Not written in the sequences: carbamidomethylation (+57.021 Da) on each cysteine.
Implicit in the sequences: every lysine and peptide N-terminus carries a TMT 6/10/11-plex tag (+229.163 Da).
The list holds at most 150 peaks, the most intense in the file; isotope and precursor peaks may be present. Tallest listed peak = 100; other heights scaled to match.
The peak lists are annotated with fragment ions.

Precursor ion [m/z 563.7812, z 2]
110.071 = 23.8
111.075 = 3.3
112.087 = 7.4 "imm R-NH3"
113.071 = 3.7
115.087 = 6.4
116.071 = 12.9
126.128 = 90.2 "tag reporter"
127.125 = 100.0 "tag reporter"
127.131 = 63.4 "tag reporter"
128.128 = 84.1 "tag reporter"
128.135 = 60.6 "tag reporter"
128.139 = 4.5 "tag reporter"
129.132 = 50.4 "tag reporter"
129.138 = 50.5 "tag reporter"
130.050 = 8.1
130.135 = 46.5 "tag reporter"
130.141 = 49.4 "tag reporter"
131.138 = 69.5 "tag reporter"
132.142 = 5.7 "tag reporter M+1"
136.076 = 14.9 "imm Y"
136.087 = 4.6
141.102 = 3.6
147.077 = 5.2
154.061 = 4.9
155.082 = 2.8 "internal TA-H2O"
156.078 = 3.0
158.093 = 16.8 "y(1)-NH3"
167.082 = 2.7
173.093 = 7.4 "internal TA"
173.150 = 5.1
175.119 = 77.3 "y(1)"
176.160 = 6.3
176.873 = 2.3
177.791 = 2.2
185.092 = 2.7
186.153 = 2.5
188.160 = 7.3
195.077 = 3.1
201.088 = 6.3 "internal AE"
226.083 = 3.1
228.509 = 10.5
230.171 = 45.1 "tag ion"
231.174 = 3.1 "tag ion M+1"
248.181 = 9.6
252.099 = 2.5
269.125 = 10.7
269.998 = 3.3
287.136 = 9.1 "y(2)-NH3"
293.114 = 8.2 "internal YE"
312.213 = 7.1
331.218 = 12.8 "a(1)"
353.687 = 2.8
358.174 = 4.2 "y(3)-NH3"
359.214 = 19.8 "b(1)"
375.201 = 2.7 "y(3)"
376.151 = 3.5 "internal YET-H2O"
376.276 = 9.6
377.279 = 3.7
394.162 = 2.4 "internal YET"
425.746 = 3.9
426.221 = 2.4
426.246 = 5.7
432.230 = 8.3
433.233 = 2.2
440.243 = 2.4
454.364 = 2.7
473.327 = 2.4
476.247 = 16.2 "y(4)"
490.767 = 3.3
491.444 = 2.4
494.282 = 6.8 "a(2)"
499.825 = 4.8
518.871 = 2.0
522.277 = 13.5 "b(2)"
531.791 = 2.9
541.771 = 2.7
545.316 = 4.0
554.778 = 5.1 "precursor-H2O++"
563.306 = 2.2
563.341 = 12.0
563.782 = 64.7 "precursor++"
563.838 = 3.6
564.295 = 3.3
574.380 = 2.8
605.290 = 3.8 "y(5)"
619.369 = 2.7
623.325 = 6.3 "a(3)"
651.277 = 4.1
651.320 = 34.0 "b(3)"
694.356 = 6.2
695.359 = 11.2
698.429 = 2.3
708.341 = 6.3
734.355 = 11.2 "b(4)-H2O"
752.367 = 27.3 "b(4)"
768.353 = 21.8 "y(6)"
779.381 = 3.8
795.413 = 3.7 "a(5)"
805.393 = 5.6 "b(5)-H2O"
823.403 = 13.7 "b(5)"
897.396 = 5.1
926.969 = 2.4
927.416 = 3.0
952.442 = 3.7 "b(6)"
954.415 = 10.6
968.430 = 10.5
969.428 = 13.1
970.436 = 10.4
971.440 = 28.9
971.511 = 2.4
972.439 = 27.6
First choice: EYETAER, very strong, 99%
Calculated mass: 1125.5505 Da | Precursor error: -2.4 ppm | Share of listed intensity explained: 74% | Bonds covered: 6 of 6 | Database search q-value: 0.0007 | Observed mass: 1125.548 Da | Order not shown by the fragments: none

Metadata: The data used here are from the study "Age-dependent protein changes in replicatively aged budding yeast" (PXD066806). Organism of origin: Saccharomyces cerevisiae. Sample details: strain: BY4743 (diploid); material: isolated nuclei. The proteins had been digested by trypsin. MS/MS acquired on Q Exactive.